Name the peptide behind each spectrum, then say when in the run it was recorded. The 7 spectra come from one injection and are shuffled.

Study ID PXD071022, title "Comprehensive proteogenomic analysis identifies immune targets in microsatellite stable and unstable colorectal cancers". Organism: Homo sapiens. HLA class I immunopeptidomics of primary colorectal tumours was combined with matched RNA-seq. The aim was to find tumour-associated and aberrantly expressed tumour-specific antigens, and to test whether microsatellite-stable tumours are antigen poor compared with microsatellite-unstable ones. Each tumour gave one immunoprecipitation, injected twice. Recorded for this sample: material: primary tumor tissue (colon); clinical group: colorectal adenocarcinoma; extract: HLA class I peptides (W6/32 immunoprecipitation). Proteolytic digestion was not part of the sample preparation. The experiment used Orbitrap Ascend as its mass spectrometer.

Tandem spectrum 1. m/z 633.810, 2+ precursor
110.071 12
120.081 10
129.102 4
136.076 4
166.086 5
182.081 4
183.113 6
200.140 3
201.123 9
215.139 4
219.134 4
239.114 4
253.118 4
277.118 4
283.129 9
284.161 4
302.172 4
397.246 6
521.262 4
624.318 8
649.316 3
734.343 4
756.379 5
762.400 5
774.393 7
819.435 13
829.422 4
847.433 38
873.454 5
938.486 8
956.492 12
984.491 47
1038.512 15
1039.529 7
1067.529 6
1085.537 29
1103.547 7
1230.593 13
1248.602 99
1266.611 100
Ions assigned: 110.071 = imm. H; 120.081 = imm. F; 136.076 = imm. Y; 182.081 = y1; 201.123 = a2; 283.129 = y2; 734.343 = b6; 819.435 = a7; 829.422 = b7-H2O; 847.433 = b7; 956.492 = a8; 984.491 = b8; 1067.529 = b9-H2O; 1085.537 = b9; 1266.611 = p
Call: EVFRDSLHTY
Estimated confidence: 0.99
tR = 56.0 min

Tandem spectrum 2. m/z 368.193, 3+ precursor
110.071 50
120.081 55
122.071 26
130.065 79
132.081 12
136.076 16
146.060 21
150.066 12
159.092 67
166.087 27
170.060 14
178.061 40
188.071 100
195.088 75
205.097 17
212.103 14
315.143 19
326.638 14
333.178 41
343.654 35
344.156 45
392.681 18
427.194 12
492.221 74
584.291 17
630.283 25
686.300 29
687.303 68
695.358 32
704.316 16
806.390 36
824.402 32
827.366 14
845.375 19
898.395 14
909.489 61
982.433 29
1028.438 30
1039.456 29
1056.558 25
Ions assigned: 110.071 = imm. H; 120.081 = imm. F; 166.087 = y1; 205.097 = b3(2+); 695.358 = b6; 806.390 = b7-H2O; 824.402 = b7
Call: HRDASKELF
Estimated confidence: 0.98
tR = 35.9 min

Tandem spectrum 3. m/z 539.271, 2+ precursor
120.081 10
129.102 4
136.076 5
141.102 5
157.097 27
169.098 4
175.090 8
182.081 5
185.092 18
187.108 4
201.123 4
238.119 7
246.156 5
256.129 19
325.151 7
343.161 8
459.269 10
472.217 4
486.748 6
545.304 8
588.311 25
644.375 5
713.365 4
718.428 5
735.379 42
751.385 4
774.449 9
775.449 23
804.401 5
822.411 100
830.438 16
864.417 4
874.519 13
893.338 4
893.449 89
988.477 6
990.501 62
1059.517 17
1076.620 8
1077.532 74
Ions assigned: 120.081 = imm. F; 141.102 = internal PA-CO; 157.097 = a2; 169.098 = internal PA; 185.092 = b2; 238.119 = b3-H2O; 246.156 = y2; 256.129 = b3; 325.151 = b4-H2O; 343.161 = b4; 459.269 = y4; 472.217 = b5-H2O; 486.748 = y9-H2O(2+); 588.311 = y5; 735.379 = y6; 804.401 = y7-H2O; 822.411 = y7; 893.449 = y8; 988.477 = b9; 990.501 = y9; 1077.532 = p
Call: SPASFENVRA
Estimated confidence: 0.99
tR = 49.7 min

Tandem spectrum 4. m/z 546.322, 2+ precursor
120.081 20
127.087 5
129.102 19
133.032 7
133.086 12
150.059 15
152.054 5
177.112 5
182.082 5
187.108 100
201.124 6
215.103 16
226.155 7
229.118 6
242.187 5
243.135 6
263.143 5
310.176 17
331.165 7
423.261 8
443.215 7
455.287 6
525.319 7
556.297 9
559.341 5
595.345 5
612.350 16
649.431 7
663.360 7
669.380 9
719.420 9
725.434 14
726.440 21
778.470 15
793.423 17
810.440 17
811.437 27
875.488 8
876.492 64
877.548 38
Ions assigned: 182.082 = y1; 187.108 = a2; 215.103 = b2; 310.176 = y2; 423.261 = y3; 443.215 = b4; 455.287 = internal VELL; 556.297 = b5; 649.431 = y5; 669.380 = b6; 778.470 = y6; 877.548 = y7
Call: DVVELLIKY
Estimated confidence: 0.99
tR = 113.1 min

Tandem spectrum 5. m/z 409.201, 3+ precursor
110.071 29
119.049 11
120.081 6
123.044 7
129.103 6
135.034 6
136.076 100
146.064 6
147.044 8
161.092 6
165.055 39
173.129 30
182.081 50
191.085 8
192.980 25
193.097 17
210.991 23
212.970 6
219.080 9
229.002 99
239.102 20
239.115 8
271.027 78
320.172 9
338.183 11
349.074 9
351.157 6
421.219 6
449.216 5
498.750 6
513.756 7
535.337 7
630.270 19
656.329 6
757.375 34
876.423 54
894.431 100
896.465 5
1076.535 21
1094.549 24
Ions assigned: 110.071 = imm. H; 136.076 = imm. Y; 182.081 = y1; 191.085 = a2; 219.080 = b2; 239.102 = y2; 239.115 = internal HT; 320.172 = internal SIH-H2O; 338.183 = internal SIH; 513.756 = b10-H2O(2+); 656.329 = y6; 757.375 = y7; 876.423 = y8-H2O; 894.431 = y8; 1076.535 = y10-H2O; 1094.549 = y10
Call: MSIHTKTTSGY
Estimated confidence: 0.99
tR = 32.9 min

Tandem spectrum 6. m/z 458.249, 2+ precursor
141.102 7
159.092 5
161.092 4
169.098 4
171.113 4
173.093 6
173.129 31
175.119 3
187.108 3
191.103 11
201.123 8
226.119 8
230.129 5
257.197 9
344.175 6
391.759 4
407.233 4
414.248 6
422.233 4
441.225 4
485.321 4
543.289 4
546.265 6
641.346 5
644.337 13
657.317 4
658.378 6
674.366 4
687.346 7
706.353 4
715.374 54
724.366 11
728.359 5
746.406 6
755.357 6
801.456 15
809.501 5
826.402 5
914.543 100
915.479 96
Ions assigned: 173.129 = a2; 175.119 = y1; 201.123 = b2; 414.248 = y4; 543.289 = y5; 644.337 = y6; 715.374 = y7
Call: TVATEAPAR
Estimated confidence: 0.99
tR = 17.8 min

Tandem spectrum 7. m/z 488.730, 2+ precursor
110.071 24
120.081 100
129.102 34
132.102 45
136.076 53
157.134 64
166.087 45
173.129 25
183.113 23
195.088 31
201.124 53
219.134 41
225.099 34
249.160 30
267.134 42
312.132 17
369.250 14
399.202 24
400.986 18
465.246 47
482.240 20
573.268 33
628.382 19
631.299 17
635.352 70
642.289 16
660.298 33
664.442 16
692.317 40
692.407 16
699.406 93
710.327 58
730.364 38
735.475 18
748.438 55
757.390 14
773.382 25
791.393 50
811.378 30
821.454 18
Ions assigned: 110.071 = imm. H; 120.081 = imm. F; 166.087 = y1; 225.099 = b2; 267.134 = y2; 312.132 = b3; 399.202 = internal PPGF; 692.317 = b7-H2O; 710.327 = b7; 811.378 = b8
Call: SHSPPGFTF
Estimated confidence: 0.98
tR = 74.3 min